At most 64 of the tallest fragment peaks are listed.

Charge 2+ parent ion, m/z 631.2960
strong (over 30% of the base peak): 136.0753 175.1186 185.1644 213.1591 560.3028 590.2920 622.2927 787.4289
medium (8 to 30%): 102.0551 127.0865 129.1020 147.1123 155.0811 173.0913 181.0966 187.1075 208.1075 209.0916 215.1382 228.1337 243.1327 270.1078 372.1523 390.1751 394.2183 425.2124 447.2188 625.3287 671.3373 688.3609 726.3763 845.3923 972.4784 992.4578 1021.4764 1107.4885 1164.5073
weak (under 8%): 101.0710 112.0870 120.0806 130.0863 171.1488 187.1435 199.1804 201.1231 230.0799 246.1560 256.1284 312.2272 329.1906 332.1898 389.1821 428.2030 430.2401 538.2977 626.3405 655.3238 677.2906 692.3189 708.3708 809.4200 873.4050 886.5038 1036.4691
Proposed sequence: QPYM[Oxidation]TSISYR (99%)
Modifications: oxidation on M4 | Molecular formula: C55H84N14O18S | Monoisotopic mass: 1260.5809 Da | Precursor mass error: -2.7 ppm | Intensity explained: 28% | Protein match: Keratin-associated protein 16-1 (KRTAP16-1, A8MUX0) | Residues: 413-422 | Order taken from the database: Q1-P2, S8-Y9
Interpreted peaks: a(1) (101.0710), immonium R-NH3 (112.0870), immonium Y (136.0753), y(1) (175.1186), b(2)-H2O (208.1075), b(2)-NH3 (209.0916), b(3)-NH3 (372.1523), b(3) (389.1821), y(3) (425.2124), y(7)-H2O 2+ (428.2030), y(4) (538.2977), precursor-H2O 2+ (622.2927), y(5) (625.3287), y(6)-H2O (708.3708), y(6) (726.3763), y(7) (873.4050), y(8)-CH4SO (972.4784), y(8) (1036.4691)

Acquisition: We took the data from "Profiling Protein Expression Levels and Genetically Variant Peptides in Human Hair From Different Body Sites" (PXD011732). Source species: Homo sapiens. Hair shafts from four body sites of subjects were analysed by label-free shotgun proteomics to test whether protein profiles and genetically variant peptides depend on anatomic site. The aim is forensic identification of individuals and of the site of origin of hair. Enzyme: trypsin. Tandem mass spectra were obtained on Q Exactive by means of HCD fragmentation.